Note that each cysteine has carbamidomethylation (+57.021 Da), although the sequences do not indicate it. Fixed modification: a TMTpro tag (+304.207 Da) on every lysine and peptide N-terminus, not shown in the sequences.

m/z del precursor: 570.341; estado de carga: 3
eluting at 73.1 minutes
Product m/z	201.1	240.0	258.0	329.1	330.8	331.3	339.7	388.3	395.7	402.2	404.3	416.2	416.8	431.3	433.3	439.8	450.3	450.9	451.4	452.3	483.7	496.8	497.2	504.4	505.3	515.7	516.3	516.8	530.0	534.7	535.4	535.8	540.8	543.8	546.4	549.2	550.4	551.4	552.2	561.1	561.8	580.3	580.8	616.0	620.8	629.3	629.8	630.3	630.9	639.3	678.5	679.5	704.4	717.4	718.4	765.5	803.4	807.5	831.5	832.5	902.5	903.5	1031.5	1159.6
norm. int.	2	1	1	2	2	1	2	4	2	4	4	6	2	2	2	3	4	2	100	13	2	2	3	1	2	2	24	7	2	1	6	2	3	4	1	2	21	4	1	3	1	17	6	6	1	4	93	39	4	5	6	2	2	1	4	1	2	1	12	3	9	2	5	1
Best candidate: GALGDIAEQVK (prob. 99%)
Mods: only the fixed ones | Elemental formula: C63[13C]14H131N15[15N]4O23 | Monoisotopic mass: 1708.0016 Da | Share of listed intensity explained: 68% | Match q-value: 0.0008 | From protein: Cobalt-precorrin-4 C11-methyltransferase (KY5_6087c, A0A291QI35) | Taxon: Streptomyces formicae | Observed mass: 1708.001 Da | Residues whose order the peaks leave open: G1-D5
Fragment matches: 339.7 y3++, 404.3 y4++, 439.8 y5++, 451.4 y1+, 452.3 y1+ isotope, 496.8 y6++, 516.3 b8++, 550.4 y2+, 551.4 y2+ isotope, 580.3 b9++, 629.8 b10++, 678.5 y3+, 679.5 y3+ isotope, 718.4 b5+, 831.5 b6+, 832.5 b6+ isotope, 902.5 b7+, 903.5 b7+ isotope, 1031.5 b8+, 1159.6 b9+

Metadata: The origin of the sample is Streptomyces formicae. The sample: material: whole-cell biomass; medium: SFM agar; time: 5 days growth. Protein cleavage by trypsin. Instrument used: Orbitrap Eclipse. Fragmentation used: CID. Low-resolution MS/MS; allow 0.5 m/z on fragment masses.